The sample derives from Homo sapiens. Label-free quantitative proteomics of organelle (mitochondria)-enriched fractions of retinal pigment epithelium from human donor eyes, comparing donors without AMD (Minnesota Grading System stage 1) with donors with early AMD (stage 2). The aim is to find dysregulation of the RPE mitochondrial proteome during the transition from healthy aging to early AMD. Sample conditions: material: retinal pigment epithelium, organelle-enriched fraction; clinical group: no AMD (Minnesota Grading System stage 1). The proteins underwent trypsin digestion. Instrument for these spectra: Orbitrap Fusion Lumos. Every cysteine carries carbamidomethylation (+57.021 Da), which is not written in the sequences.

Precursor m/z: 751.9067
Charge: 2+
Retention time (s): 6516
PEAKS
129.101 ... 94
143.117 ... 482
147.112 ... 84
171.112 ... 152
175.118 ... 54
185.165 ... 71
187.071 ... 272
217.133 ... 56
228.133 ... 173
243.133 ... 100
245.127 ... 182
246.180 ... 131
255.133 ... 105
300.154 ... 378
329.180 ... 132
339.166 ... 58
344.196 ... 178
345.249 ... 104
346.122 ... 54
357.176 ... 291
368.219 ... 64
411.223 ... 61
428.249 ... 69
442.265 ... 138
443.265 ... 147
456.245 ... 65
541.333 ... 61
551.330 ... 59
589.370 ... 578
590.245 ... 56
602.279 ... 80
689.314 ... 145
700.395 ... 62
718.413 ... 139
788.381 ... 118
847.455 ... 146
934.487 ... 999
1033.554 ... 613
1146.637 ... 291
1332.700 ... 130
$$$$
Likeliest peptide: GIGELVSEEPFVVK (0.99)
Modified residues: none
Molecular formula: C69H111N15O22
Mass error: -2.6 ppm
Share of listed intensity explained: 84%
Backbone bonds with an ion: 11 of 13
From protein: Exonuclease 3'-5' domain-containing protein 2 (EXD2, Q9NVH0)
Position in protein: 383-396
Organism: Homo sapiens
Residues whose order the peaks leave open: G1-I2, P10-F11
Ions assigned:
  147.112 y(1)
  246.180 y(2)
  345.249 y(3)
  589.370 y(5)
  718.413 y(6)
  847.455 y(7)
  934.487 y(8)
  1033.554 y(9)
  1146.637 y(10)
  1332.700 y(12)
  171.112 b(2)
  228.133 b(3)
  357.176 b(4)
  129.101 y(1)-H2O
  700.395 y(6)-H2O
  339.166 b(4)-H2O
  143.117 a(2)
  329.180 a(4)
  187.071 int. GE
  217.133 int. PF-CO
  243.133 int. EL
  245.127 int. PF
  300.154 int. IGE
  344.196 int. PFV
  346.122 int. SEE
  443.265 int. PFVV